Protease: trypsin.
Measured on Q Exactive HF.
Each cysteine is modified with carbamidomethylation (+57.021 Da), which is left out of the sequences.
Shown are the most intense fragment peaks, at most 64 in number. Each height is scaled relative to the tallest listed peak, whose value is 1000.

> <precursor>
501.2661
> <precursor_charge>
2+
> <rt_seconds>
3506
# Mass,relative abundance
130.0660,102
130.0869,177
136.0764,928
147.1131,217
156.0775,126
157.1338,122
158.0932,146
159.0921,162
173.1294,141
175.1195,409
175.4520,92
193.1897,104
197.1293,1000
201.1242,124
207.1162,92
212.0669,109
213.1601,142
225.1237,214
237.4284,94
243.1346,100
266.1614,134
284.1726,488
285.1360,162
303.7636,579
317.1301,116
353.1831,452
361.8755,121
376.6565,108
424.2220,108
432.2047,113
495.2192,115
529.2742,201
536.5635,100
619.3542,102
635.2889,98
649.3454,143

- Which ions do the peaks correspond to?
    147.11 y1 +K
  284.17 y2 +H
  649.35 y5 +AFF
  225.12 b2 +(-17.03)-QL
  353.18 b3 +Q
  424.22 b4 +A
  130.09 y1-NH3
  266.16 y2-H2O
  207.12 b2-H2O
  197.13 a2
  432.20 FFH internal

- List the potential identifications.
  (-17.03)-QLQAFFHK (confident)